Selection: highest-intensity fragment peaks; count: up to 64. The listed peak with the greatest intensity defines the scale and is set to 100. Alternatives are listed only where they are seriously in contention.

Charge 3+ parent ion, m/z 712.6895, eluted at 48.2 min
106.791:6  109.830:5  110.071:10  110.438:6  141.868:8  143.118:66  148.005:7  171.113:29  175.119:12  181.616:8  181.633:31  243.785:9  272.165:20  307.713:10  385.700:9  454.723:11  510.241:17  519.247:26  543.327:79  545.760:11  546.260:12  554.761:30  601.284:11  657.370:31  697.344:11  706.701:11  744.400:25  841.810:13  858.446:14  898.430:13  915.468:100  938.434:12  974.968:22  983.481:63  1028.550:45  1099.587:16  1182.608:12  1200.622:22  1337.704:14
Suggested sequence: AVTNEHFHTALGNSNPSALR
Estimated confidence: very strong, 99%
Elemental formula: C91H142N30O30
Monoisotopic mass: 2135.0508 Da
Precursor mass error: -1.9 ppm
Bonds covered: 12 of 19
Peptide ends: one end was not made by the enzyme
Order taken from the database: A1-V2, N4-F7, P16-L19
Assignments:
175.119  y1
543.327  y5
657.370  y6
744.400  y7
858.446  y8
915.468  y9
1028.550  y10
1099.587  y11
1200.622  y12
1337.704  y13
983.481  y18++
171.113  b2
272.165  b3
519.247  b9++
554.761  b10++
898.430  y9-NH3
1182.608  y12-H2O
974.968  y18-NH3++
510.241  b9-H2O++
545.760  b10-H2O++
143.118  a2
110.071  imm. H
546.260  b10-H2O++ 13C

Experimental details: Taxonomy: Arabidopsis thaliana. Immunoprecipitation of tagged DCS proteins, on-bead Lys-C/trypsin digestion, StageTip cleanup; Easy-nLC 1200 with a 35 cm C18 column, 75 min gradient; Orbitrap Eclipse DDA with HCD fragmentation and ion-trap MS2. The sample: genotype: DCS1 overexpression (YFP tag); treatment: immunoprecipitation bait DCS1 (YFP tag). The protease used was trypsin. Fragmentation by HCD.